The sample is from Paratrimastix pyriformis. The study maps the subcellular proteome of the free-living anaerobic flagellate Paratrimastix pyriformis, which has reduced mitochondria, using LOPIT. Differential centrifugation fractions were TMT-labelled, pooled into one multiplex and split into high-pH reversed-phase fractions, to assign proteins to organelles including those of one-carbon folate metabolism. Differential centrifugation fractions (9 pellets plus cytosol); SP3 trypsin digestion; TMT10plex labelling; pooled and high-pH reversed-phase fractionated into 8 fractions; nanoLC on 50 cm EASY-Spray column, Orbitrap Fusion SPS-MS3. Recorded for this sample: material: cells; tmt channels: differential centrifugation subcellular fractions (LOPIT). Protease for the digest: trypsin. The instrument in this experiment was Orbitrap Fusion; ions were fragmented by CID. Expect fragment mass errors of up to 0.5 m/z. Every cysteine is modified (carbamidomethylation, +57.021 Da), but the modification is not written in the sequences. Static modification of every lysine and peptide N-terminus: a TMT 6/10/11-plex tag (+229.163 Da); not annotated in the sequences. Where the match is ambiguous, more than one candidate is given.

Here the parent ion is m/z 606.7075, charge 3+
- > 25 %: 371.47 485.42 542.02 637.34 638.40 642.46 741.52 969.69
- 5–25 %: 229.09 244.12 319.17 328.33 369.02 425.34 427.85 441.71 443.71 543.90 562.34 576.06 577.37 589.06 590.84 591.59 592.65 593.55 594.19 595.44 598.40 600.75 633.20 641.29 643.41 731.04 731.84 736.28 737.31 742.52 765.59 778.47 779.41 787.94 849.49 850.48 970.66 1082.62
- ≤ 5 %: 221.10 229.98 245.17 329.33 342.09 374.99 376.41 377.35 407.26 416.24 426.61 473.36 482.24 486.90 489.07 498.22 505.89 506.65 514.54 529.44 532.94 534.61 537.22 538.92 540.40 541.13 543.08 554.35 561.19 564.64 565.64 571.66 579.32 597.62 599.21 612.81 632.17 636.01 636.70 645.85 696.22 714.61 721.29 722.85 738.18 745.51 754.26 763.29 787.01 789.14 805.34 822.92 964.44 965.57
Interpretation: VSLLVLDLVPDHLR
Confidence: firm
Elemental formula: C81[13C]4H145N20[15N]O22 | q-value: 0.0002 | Protein: Transformation/transcription domain-associated protein (PAPYR_1892, A0ABQ8URJ0) | Protein positions: 1021-1034 | Species: Paratrimastix pyriformis | Neutral mass: 1817.101 Da | Residues the ladder does not order: V1-S2, D11-R14
Annotated peaks: 319.17 y5++, 369.02 y6++, 371.47 b5++, 407.26 y3-H2O, 416.24 b2, 425.34 y3 or y7++, 427.85 b6++, 485.42 b7++, 529.44 b3, 540.40 y4, 542.02 b8++, 589.06 y10++, 591.59 b9++, 637.34 y5, 638.40 y5 13C, 642.46 b4, 643.41 b4 13C, 736.28 y6, 737.31 y6 13C, 741.52 b5, 742.52 b5 13C, 849.49 y7, 964.44 y8, 969.69 b7, 970.66 b7 13C, 1082.62 b8